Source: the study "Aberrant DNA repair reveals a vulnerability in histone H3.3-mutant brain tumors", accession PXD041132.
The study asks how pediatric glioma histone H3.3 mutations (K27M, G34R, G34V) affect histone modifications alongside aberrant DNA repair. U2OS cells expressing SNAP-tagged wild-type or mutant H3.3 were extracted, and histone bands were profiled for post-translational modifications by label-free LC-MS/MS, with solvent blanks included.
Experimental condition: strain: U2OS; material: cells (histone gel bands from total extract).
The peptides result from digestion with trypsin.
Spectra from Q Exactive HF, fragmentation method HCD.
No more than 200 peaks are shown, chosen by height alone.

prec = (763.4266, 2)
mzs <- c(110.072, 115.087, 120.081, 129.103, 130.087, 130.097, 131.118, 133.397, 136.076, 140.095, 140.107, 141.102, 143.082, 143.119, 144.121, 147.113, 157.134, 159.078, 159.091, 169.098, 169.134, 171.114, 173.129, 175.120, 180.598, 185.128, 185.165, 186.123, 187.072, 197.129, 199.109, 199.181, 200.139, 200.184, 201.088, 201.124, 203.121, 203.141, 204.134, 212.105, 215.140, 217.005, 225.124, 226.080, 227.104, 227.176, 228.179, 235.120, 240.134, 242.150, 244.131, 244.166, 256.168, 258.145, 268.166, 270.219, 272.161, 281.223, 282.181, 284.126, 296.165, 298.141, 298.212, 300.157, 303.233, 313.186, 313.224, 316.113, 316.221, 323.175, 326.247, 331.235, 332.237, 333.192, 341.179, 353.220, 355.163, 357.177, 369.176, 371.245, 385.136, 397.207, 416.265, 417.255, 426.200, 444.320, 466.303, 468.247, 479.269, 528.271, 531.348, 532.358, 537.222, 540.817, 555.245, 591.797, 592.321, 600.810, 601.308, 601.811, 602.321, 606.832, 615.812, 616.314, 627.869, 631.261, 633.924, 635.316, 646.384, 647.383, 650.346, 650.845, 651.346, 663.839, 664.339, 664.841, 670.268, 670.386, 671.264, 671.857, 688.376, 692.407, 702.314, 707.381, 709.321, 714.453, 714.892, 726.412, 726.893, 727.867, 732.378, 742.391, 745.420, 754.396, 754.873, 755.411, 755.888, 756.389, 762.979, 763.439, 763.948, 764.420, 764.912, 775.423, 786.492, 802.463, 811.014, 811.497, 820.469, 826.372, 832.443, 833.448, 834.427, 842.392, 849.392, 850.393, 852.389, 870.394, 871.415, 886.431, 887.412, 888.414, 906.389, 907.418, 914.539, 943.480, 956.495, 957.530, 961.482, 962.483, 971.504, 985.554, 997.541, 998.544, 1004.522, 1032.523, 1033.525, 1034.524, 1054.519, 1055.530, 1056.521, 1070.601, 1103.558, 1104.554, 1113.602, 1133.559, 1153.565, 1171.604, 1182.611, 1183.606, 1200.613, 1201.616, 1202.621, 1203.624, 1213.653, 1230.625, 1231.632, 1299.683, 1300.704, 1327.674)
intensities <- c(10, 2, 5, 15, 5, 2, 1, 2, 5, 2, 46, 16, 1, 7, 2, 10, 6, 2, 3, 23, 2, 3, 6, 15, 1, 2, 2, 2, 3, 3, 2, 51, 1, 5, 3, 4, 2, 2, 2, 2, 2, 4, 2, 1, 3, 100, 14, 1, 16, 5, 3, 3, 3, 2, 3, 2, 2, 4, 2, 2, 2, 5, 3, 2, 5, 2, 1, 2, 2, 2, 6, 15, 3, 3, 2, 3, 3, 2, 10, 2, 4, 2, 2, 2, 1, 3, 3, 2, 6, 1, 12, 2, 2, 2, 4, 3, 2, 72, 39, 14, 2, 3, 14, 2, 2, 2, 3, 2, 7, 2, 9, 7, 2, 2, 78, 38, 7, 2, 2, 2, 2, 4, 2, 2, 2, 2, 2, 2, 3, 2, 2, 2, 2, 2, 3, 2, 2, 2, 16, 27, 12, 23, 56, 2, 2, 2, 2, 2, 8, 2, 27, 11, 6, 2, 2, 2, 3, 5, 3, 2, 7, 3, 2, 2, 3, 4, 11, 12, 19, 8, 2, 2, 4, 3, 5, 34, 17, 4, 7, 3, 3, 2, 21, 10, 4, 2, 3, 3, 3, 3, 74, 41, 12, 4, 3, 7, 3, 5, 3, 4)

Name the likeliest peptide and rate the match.
LLVPAAEGEDSLK[Propionyl]K 90%

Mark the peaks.
115.087 internal AA-28
129.103 y1-18
130.087 y1-17
141.102 internal PA-28
143.082 internal AA
147.113 y1
159.078 internal EG-28
169.098 internal PA
169.134 internal VP-28
173.129 internal SL-28
187.072 internal EG
197.129 internal VP
199.181 a2
200.184 a2 isotope
201.088 internal AE
201.124 internal SL
227.176 b2
228.179 b2 isotope
240.134 internal PAA
268.166 internal VPA
270.219 internal LK[Propionyl]-28
298.212 internal LK[Propionyl]
313.224 y2-18
316.113 internal EGE
326.247 b3
331.235 y2
332.237 y2 isotope
369.176 internal PAAE
426.200 internal PAAEG
444.320 y3
531.348 y4
555.245 internal PAAEGE
591.797 y11-18^2
600.810 y11^2
601.308 y11^2 isotope
601.811 y11^2 2nd isotope
646.384 y5
647.383 y5 isotope
650.346 y12^2
650.845 y12^2 isotope
651.346 y12^2 2nd isotope
775.423 y6
832.443 y7
833.448 y7 isotope
943.480 y8-18
961.482 y8
962.483 y8 isotope
1032.523 y9
1033.525 y9 isotope
1034.524 y9 2nd isotope
1103.558 y10
1104.554 y10 isotope
1182.611 y11-18
1183.606 y11-18 isotope
1200.613 y11
1201.616 y11 isotope
1202.621 y11 2nd isotope
1203.624 y11 3rd isotope
1299.683 y12

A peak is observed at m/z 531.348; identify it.
The peak at m/z 531.348 belongs to y4, i.e. the last 4 residues (SLKK), charge 1+.

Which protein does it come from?
KH domain-containing RNA-binding protein QKI (QKI, Q96PU8), residues 178 to 191.

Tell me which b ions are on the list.
b2 and b3.